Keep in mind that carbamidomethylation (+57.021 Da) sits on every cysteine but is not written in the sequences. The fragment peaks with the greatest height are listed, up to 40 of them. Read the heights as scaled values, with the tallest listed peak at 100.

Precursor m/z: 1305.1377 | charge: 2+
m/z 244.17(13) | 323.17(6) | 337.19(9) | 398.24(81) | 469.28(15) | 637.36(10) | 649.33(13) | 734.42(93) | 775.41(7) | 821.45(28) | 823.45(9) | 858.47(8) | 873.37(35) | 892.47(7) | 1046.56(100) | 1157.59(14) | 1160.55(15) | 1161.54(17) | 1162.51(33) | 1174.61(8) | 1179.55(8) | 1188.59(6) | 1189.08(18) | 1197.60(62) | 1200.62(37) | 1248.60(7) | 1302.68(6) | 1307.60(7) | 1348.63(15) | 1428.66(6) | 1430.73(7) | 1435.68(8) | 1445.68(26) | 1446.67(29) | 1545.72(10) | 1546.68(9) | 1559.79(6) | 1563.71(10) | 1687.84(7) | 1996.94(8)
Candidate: GGTPPQQQQQQ(deam)QQQPGASPPAAPGPK (90%)
Mods: deamidation on Q11
Formula: C110H173N35O39
Calculated monoisotopic mass: 2608.2630 Da
Precursor mass error: -0.8 ppm
Explained intensity: 72%
Backbone bonds with an ion: 13 of 25
Order not shown by the fragments: G1-T3, P4-Q9, P15-A17, P20-A21, P23-G24, P25-K26
Peaks accounted for:
m/z 244.17(13) "y_2" | 323.17(6) "internal PPQ" | 337.19(9) "internal PPAA" | 398.24(81) "y_4" | 469.28(15) "y_5" | 637.36(10) "y_7" | 649.33(13) "n/a" | 734.42(93) "y_8" | 775.41(7) "n/a" | 821.45(28) "y_9" | 823.45(9) "n/a" | 858.47(8) "n/a" | 873.37(35) "n/a" | 892.47(7) "n/a" | 1046.56(100) "y_12" | 1157.59(14) "y_13-NH3" | 1160.55(15) "n/a" | 1161.54(17) "b_11-H2O" | 1162.51(33) "b_11-NH3" | 1174.61(8) "y_13" | 1179.55(8) "b_11" | 1188.59(6) "y_23-H2O++" | 1189.08(18) "y_23-NH3++" | 1197.60(62) "y_23++" | 1200.62(37) "n/a" | 1248.60(7) "n/a" | 1302.68(6) "y_14" | 1307.60(7) "b_12" | 1348.63(15) "n/a" | 1428.66(6) "n/a" | 1430.73(7) "y_15" | 1435.68(8) "n/a" | 1445.68(26) "n/a" | 1446.67(29) "n/a" | 1545.72(10) "b_14-H2O" | 1546.68(9) "b_14-NH3" | 1559.79(6) "y_16" | 1563.71(10) "b_14" | 1687.84(7) "y_17" | 1996.94(8) "n/a"

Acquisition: The sample was sourced from Mus musculus. Sample details: genotype: wild type. enzyme=trypsin. Setup: Q Exactive Plus, HCD.